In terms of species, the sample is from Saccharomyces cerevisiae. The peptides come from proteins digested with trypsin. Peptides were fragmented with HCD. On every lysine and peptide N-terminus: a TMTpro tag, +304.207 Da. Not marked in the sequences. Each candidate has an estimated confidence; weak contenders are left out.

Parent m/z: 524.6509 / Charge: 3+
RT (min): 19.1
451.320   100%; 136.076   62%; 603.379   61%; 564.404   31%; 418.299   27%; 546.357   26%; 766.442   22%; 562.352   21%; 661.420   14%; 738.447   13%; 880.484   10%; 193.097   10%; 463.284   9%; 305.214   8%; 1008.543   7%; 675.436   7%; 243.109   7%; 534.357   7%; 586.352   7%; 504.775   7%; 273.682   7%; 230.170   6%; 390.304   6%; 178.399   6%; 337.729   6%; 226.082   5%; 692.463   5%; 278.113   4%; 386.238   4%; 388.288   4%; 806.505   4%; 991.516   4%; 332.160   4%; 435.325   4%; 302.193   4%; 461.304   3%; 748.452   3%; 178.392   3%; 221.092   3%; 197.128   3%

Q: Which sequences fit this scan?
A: LQGYNQIK [0.99]

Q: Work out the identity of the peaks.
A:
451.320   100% y1; 136.076   62% imm Y; 603.379   61% b3; 564.404   31% y2; 418.299   27% b1; 546.357   26% b2; 766.442   22% b4; 562.352   21% unknown; 661.420   14% unknown; 738.447   13% a4; 880.484   10% b5; 193.097   10% int GY-CO; 463.284   9% unknown; 305.214   8% cleaved tag; 1008.543   7% b6; 675.436   7% y3-NH3; 243.109   7% int NQ; 534.357   7% unknown; 586.352   7% b3-NH3; 504.775   7% unknown; 273.682   7% unknown; 230.170   6% unknown; 390.304   6% a1; 178.399   6% unknown; 337.729   6% unknown; 226.082   5% unknown; 692.463   5% y3; 278.113   4% int YN; 386.238   4% unknown; 388.288   4% unknown; 806.505   4% y4; 991.516   4% b6-NH3; 332.160   4% unknown; 435.325   4% unknown; 302.193   4% unknown; 461.304   3% unknown; 748.452   3% unknown; 178.392   3% unknown; 221.092   3% int GY; 197.128   3% unknown

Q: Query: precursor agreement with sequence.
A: The expected m/z is 524.6516, making the error -1.2 ppm.